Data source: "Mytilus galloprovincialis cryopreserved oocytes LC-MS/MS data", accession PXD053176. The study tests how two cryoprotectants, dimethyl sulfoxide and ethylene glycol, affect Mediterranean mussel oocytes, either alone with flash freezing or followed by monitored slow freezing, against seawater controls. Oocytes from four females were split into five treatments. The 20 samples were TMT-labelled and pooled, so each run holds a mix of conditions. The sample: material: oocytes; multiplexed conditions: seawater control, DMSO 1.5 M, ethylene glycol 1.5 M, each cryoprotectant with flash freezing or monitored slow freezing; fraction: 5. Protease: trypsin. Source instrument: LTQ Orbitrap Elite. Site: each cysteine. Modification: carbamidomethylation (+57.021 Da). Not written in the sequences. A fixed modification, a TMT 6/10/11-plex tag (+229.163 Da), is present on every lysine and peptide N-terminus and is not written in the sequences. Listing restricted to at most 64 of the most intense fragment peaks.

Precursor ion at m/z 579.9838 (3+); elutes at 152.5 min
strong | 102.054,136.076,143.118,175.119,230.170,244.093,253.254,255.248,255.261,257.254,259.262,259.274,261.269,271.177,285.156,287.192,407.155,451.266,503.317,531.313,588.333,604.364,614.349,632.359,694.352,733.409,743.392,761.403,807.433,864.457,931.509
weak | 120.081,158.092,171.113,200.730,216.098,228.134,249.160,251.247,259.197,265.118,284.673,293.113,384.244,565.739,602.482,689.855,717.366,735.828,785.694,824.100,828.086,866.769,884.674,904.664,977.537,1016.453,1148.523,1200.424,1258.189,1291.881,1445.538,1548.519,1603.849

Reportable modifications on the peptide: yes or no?
No, none.

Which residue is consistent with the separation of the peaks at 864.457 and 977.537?
The interval measures 113.080 and matches leucine or isoleucine (L/I), residue mass 113.084.

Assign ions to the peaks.
175.119 = y1 +R; 451.266 = y3 +YL; 694.352 = y5 +NE; 807.433 = y6 +I; 864.457 = y7 +G; 977.537 = y8 +I; 287.192 = b1 +G; 384.244 = b2 +P; 531.313 = b3 +F; 632.359 = b4 +T; 761.403 = b5 +E; 931.509 = b7 +IG; 158.092 = y1-NH3; 271.177 = y2-NH3; 614.349 = b4-H2O; 743.392 = b5-H2O; 259.197 = a1; 503.317 = a3; 604.364 = a4; 733.409 = a5; 143.118 = internal IG-CO; 171.113 = internal IG; 216.098 = internal NE-CO; 228.134 = internal IN; 244.093 = internal NE; 265.118 = internal EY-CO; 285.156 = internal GIN; 293.113 = internal EY; 407.155 = internal NEY; 102.054 = immonium E; 120.081 = immonium F; 136.076 = immonium Y; 230.170 = tag ion

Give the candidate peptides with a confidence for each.
  GPFTEIGINEYLR (firm, 99%)

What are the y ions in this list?
y1, y3, y5, y6, y7 and y8.

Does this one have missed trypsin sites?
No.